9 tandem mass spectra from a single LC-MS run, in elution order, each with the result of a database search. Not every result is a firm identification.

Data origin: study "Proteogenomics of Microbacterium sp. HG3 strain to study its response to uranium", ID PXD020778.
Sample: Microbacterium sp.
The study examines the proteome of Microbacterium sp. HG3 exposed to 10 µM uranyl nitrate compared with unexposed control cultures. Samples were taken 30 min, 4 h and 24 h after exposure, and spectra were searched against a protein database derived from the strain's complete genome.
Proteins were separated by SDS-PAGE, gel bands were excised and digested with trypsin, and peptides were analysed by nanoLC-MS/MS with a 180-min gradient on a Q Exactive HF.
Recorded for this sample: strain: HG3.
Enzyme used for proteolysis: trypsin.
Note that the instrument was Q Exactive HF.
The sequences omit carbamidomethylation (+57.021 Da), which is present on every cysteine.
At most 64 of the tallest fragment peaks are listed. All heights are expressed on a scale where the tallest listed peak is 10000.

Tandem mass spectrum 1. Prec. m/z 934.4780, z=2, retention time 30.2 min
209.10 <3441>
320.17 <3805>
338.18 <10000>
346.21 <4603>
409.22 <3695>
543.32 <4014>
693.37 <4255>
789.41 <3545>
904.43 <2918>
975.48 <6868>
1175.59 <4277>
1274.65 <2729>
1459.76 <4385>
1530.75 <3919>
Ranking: {"SIHAGQVTVADGSDLAAQK": "90%"}
Interpreted peaks: 209.10 internal-HA | 320.17 b3-H2O | 338.18 b3 | 346.21 y3 | 409.22 b4 | 693.37 b7 | 789.41 y8 | 904.43 y9 | 975.48 y10 | 1175.59 y12 | 1274.65 y13 | 1459.76 y15 | 1530.75 y16

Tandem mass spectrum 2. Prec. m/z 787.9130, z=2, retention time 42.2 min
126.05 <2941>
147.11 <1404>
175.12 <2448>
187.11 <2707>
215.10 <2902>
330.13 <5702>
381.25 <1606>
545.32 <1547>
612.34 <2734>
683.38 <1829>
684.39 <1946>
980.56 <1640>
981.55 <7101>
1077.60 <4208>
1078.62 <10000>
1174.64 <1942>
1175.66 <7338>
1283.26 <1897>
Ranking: {"DVDAPPPSIAPTPAAR": "99%"}
Interpreted peaks: 175.12 y1 | 187.11 a2 | 215.10 b2 | 330.13 b3 | 612.34 y6 | 683.38 y7 | 980.56 y10 | 1077.60 y11 | 1174.64 y12

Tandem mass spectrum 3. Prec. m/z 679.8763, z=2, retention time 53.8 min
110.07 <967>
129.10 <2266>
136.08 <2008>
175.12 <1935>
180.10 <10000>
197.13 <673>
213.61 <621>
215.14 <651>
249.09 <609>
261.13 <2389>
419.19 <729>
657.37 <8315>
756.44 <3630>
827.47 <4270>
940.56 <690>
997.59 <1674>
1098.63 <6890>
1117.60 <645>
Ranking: {"IM(ox)TGLAVPTNIGR": "99%"}
Interpreted peaks: 175.12 y1 | 197.13 b2-CH4SO | 249.09 internal-M(ox)T | 261.13 b2 | 419.19 b4 | 657.37 y6 | 756.44 y7 | 827.47 y8 | 940.56 y9 | 997.59 y10 | 1098.63 y11

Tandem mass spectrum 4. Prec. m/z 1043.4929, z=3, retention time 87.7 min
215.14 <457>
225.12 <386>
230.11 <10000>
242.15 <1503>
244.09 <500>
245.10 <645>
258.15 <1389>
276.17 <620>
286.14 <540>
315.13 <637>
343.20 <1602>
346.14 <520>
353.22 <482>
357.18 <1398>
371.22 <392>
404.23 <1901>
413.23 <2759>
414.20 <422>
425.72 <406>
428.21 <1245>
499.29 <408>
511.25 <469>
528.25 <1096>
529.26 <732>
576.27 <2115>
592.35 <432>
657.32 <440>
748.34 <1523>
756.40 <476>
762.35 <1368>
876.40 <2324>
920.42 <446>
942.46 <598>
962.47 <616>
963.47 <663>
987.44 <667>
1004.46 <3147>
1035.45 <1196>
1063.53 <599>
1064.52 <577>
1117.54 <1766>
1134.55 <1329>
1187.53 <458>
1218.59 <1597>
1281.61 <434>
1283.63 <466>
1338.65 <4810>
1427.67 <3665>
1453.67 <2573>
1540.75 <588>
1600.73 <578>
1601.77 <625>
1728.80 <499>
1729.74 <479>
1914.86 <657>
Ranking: {"TQLQDAVPM(ox)TLGQEFNGFATTLGYDHTR as its M+1 isotope": "90%"}
Interpreted peaks: 215.14 internal-TL | 230.11 b2 | 242.15 internal-QL | 244.09 internal-QD | 245.10 internal-PM(ox) | 276.17 y2 | 286.14 internal-DAV | 315.13 internal-QDA | 343.20 b3 | 346.14 internal-PM(ox)T | 357.18 internal-LQD | 413.23 y3 | 414.20 internal-QDAV | 428.21 internal-LQDA | 528.25 y4 | 657.32 b6 | 748.34 y6 | 756.40 b7 | 920.42 y16-NH3++ | 962.47 y8 | 963.47 y8 M+1 | 1063.53 y9 | 1064.52 y19++ | 1117.54 y10-NH3 | 1134.55 y10 | 1281.61 y11 | 1338.65 y12 | 1728.80 y15

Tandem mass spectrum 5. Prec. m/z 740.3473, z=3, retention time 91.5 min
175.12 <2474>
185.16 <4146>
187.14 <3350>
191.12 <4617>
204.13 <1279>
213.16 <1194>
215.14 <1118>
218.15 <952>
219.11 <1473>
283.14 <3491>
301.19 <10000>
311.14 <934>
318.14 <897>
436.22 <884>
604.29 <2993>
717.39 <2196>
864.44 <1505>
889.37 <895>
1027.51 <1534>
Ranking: {"GPYAADGAEGFGVYFIDSTPGK": "90%"}
Interpreted peaks: 204.13 y2 | 283.14 internal-YF-CO | 301.19 y3 | 311.14 internal-YF | 318.14 b3 | 604.29 y6 | 864.44 y8 | 889.37 b10 | 1027.51 y9

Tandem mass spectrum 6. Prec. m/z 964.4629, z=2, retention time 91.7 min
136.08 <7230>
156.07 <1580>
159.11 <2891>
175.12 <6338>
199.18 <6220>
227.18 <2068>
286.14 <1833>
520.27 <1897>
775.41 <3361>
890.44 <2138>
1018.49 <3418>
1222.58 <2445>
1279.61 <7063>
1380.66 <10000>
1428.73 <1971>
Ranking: {"YDLGVTGGFGADGAMELVR": "90%"}
Interpreted peaks: 136.08 imm. Y | 175.12 y1 | 286.14 internal-DLG | 775.41 y7 | 890.44 y8 | 1018.49 y10 | 1222.58 y12 | 1279.61 y13 | 1380.66 y14

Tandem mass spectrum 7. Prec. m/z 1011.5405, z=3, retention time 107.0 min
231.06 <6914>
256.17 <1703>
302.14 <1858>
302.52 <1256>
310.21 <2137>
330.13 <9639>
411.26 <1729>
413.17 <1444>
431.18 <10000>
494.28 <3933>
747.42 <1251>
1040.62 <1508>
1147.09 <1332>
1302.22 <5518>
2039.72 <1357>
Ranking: {"DDVTPVLTGVQLEVSGQTLSLVATDRYR": "60%"}
Interpreted peaks: 231.06 b2 | 302.14 a3 | 310.21 internal-PVL | 330.13 b3 | 411.26 internal-TPVL | 413.17 b4-H2O | 431.18 b4 | 494.28 y3

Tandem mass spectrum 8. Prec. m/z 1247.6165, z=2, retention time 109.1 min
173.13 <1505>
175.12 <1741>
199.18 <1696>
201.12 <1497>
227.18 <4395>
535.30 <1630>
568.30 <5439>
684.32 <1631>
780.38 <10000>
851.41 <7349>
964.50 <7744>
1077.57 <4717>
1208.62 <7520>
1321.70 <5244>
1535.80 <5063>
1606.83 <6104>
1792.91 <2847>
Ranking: {"TVAEATEWADVIMILAPDQHQR": "90%"}
Interpreted peaks: 173.13 a2 | 175.12 y1 | 199.18 internal-IL-CO | 201.12 b2 | 227.18 internal-IL | 568.30 y4 | 684.32 b7-H2O | 780.38 y6 | 851.41 y7 | 964.50 y8 | 1077.57 y9 | 1208.62 y10 | 1321.70 y11 | 1535.80 y13 | 1606.83 y14 | 1792.91 y15

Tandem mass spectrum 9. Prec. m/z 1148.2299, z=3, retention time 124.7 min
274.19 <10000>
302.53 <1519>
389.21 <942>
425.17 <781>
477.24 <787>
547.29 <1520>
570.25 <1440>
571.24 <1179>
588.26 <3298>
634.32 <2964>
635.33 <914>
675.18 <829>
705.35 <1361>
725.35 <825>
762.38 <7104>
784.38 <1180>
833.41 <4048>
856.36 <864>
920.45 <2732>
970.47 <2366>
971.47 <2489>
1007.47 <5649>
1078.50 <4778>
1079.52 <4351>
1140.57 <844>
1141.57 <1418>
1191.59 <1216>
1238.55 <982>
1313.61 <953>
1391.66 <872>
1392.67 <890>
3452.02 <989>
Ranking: {"QTETQPVWGLGDPTEADILAELASSAGASASDVR": "90%"}
Interpreted peaks: 274.19 y2 | 389.21 y3 | 547.29 y5 | 570.25 b5-H2O | 571.24 b5-NH3 | 588.26 b5 | 634.32 y6 | 705.35 y7 | 762.38 y8 | 784.38 b7 | 833.41 y9 | 920.45 y10 | 970.47 b8 | 971.47 b8 M+1 | 1007.47 y11 | 1078.50 y12 | 1140.57 b10 | 1191.59 y13 | 1391.66 y15 | 1392.67 y15 M+1